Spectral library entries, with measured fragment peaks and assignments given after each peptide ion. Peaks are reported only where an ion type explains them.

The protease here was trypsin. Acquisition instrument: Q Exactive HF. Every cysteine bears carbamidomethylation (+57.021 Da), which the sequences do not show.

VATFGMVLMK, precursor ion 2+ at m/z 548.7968
86.097	100.0 = immonium L/I
120.081	46.4 = immonium F
143.118	44.4 = a2
171.113	39.8 = b2
678.368	36.9 = y6
129.102	35.0 = y1-H2O
147.113	24.5 = y1
221.129	24.2 = internal TF-CO
84.081	18.5 = immonium K-NH3
104.053	17.3 = immonium M
825.436	15.5 = y7
926.480	15.2 = y8
391.237	15.1 = y3
278.153	13.6 = y2
130.086	10.9 = y1-NH3
231.113	8.2 = internal TF-H2O
288.136	7.3 = internal GMV
272.160	7.0 = b3
997.512	6.7 = y9
401.221	6.3 = b4-H2O
254.149	6.0 = b3-H2O
249.123	5.8 = internal TF
173.092	5.4 = internal AT
373.223	5.3 = y3-H2O
621.344	2.8 = y5
Certainty: 99%

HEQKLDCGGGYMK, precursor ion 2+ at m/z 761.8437
267.108	100.0 = b2
110.071	64.1 = immonium H
129.102	62.6 = y1-H2O
377.157	27.7 = b3-H2O
752.837	25.4 = prec-H2O(2+)
249.098	22.5 = b2-H2O
239.113	21.9 = a2
772.308	21.6 = y7
1256.568	21.5 = y11
1000.426	19.0 = y9
1239.562	16.7 = y11-NH3
751.371	16.1 = b6
887.328	14.9 = y8
147.112	14.6 = y1
Certainty: 98%

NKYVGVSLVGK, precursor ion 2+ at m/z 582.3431
129.102	100.0 = y1-H2O
921.536	75.9 = y9
758.478	67.1 = y8
86.097	62.4 = immonium L/I
226.118	55.6 = b2-NH3
204.134	54.6 = y2
659.409	52.6 = y7
406.208	47.0 = b3
243.146	46.2 = b2
303.203	24.6 = y3
84.081	22.2 = immonium K-NH3
147.113	17.4 = y1
503.320	16.6 = y5
573.826	15.4 = prec-NH3(2+)
357.213	13.5 = internal GVSL
388.197	12.7 = b3-H2O
286.176	12.6 = y3-NH3
389.183	11.9 = b3-NH3
186.124	10.4 = y2-H2O
505.277	10.2 = b4
525.320	10.1 = y10(2+)
136.076	8.2 = immonium Y
602.386	4.6 = y6
130.086	4.5 = y1-NH3
861.480	4.3 = b8
Certainty: 99%

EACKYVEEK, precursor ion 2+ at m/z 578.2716
129.102	100.0 = y1-H2O
569.266	82.0 = prec-H2O(2+)
147.113	47.2 = y1
667.332	47.0 = y5
258.146	42.9 = y2-H2O
478.233	36.5 = y7(2+)
84.081	35.2 = immonium K-NH3
276.156	34.7 = y2
133.043	30.4 = immonium C(cam)
130.086	26.9 = y1-NH3
173.092	22.6 = a2
387.185	22.5 = y3-H2O
504.263	22.2 = y4
513.745	20.7 = y8(2+)
102.055	20.3 = a1
634.258	19.1 = b5-H2O
289.134	11.9 = internal CK
795.422	10.7 = y6
183.076	9.9 = b2-H2O
955.454	9.0 = y7
733.328	8.8 = b6-H2O
201.087	8.1 = b2
405.197	7.3 = y3
343.104	6.7 = b3-H2O
Certainty: 99%

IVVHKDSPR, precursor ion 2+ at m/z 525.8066
370.196	100.0 = y6(2+)
419.731	90.8 = y7(2+)
213.160	61.3 = b2
185.165	58.1 = a2
602.327	53.6 = y5
739.382	50.5 = y6
838.454	45.3 = y7
359.204	40.9 = y3
110.071	34.8 = immonium H
474.231	30.9 = y4
86.097	29.7 = immonium L/I
469.266	13.7 = y8(2+)
237.135	13.3 = internal VH
175.119	10.0 = y1
449.286	9.2 = b4
Certainty: 99%

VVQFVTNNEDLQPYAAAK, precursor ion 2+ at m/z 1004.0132
620.339	100.0 = y6
1434.687	52.4 = y13
327.203	51.4 = b3
474.275	30.3 = b4
289.186	19.1 = y3
1333.631	18.9 = y12
976.501	17.5 = y9
375.201	16.8 = internal VQF
360.224	16.7 = y4
1105.545	15.5 = y10
1533.735	15.4 = y14
171.149	15.3 = a2
199.144	14.2 = b2
276.135	12.8 = internal QF
403.196	8.6 = internal PYAA
228.134	8.6 = internal VQ
1219.585	8.4 = y11
1680.821	8.1 = y15
147.112	7.5 = y1
247.145	7.3 = internal FV
731.370	7.0 = y7-NH3
218.150	6.9 = y2
446.274	6.9 = a4
1417.668	6.7 = y13-NH3
861.484	6.5 = y8
248.139	6.5 = internal QF-CO
1516.725	6.3 = y14-NH3
332.160	6.0 = internal PYA
748.394	5.3 = y7
Certainty: 99%